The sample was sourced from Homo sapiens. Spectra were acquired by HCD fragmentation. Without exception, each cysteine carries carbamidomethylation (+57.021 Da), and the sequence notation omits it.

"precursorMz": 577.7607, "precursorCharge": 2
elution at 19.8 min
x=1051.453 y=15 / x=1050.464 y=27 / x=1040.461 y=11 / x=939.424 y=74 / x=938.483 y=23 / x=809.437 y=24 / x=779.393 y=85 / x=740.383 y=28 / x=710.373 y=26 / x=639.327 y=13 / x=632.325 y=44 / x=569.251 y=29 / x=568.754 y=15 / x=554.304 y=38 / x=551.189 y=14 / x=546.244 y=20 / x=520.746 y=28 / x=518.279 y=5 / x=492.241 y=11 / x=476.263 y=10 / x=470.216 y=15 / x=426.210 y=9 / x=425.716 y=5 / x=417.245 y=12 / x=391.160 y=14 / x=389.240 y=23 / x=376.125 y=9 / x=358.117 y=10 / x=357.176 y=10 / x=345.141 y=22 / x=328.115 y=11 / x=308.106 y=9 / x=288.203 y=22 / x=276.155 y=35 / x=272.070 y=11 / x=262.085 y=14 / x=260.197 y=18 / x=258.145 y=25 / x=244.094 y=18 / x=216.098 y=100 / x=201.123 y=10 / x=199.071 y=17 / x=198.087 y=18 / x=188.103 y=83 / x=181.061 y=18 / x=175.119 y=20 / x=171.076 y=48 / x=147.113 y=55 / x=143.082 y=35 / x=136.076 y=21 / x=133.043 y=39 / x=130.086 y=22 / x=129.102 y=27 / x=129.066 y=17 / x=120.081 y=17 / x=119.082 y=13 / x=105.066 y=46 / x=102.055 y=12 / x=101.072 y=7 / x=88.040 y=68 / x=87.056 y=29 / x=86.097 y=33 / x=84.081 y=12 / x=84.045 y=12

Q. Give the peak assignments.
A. {"y1 +K": 147.113, "y2 +E": 276.155, "y3 +I": 389.240, "y4 +E": 518.279, "y5 +N": 632.325, "y6 +F": 779.393, "y7 +C": 939.424, "y7++": 470.216, "b2 +NT": 216.098, "b3 +C": 376.125, "y1-H2O": 129.102, "y1-NH3": 130.086, "y2-H2O": 258.145, "b2-H2O": 198.087, "b2-NH3": 199.071, "b3-H2O": 358.117, "a1": 87.056, "a2": 188.103, "precursor-H2O++": 568.754, "precursor-NH3++": 569.251, "NE internal": 244.094, "TC internal": 262.085, "CF internal": 308.106, "NEI internal": 357.176, "FNE internal": 391.160, "CFNE internal": 551.189, "imm E-H2O": 84.045, "imm K-NH3": 84.081, "imm L/I": 86.097, "imm E": 102.055, "imm F": 120.081, "imm C(cam)": 133.043}

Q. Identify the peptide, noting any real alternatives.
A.
1) NTCFNEIEK | high, 99%

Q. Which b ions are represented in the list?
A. b2 and b3.